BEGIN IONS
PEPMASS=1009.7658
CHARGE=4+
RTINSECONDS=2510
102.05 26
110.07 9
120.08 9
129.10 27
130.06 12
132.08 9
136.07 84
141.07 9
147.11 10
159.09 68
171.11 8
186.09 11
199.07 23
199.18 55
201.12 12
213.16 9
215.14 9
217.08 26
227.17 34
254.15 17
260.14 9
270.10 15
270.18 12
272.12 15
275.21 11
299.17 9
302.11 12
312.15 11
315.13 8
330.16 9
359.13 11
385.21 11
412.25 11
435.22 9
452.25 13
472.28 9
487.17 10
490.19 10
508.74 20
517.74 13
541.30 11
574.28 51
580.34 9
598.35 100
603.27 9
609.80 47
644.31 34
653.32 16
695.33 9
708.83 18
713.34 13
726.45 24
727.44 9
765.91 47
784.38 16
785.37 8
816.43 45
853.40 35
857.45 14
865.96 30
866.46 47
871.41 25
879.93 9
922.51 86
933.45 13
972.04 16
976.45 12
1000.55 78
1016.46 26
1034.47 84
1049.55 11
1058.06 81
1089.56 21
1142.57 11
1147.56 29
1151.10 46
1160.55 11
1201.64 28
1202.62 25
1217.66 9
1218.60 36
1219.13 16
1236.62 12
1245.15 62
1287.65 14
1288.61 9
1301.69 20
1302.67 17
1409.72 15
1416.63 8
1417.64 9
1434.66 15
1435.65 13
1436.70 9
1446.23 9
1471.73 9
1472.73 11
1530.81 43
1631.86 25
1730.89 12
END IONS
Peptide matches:
1) ILGQEGDASYLASEISTWDGVIVTPSEKAYEKPPEKK	secure
PTMs: none; Chemical formula: C181H283N43O61; Monoisotopic mass: 4035.0365 Da; Mass error: -0.6 ppm; Bonds covered: 24 of 36; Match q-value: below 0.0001; Taxon: Homo sapiens; Measured neutral mass: 4035.034 Da; Order taken from the database: G3-Q4, G6-D7, S13-E14, P25-E31, P33-E35
Peaks accounted for:
- imm E, 102.05
- y1-H2O, 129.10
- imm Y, 136.07
- y1, 147.11
- imm W, 159.09
- internal LG, 171.11
- internal GQ, 186.09
- internal SE-H2O, 199.07
- a2, 199.18
- internal IS, 201.12
- internal VI, 213.16
- internal SE, 217.08
- b2, 227.17
- internal GVI, 270.18
- internal DGV, 272.12
- y2, 275.21
- internal LGQ, 299.17
- internal WD, 302.11
- internal SEI-H2O, 312.15
- internal GQE, 315.13
- internal SEI, 330.16
- internal WDG, 359.13
- internal DGVI, 385.21
- b4, 412.25
- internal ASYL, 435.22
- internal EKPP, 452.25
- internal STWD, 490.19
- b5, 541.30
- y5-H2O, 580.34
- y5, 598.35
- b7-H2O, 695.33
- b7, 713.34
- y6, 726.45
- y13++, 765.91
- b8, 784.38
- y14++, 816.43
- b9-H2O, 853.40
- y15-NH3++, 857.45
- y15++, 865.96
- y15++ M+1, 866.46
- b9, 871.41
- y16++, 922.51
- y17++, 972.04
- y18++, 1000.55
- b10-H2O, 1016.46
- b10, 1034.47
- y19-NH3++, 1049.55
- y19++, 1058.06
- b11, 1147.56
- y20++, 1151.10
- y21++, 1201.64
- b12, 1218.60
- y22-NH3++, 1236.62
- y22++, 1245.15
- b13-NH3, 1288.61
- y23++, 1301.69
- y25++, 1409.72
- b14-NH3, 1417.64
- b14, 1434.66
- y13, 1530.81
- y14, 1631.86

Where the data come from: The origin of the sample is Homo sapiens. Proteins were subjected to digestion with trypsin. Fragmentation by HCD; spectra measured on Orbitrap Exploris 240.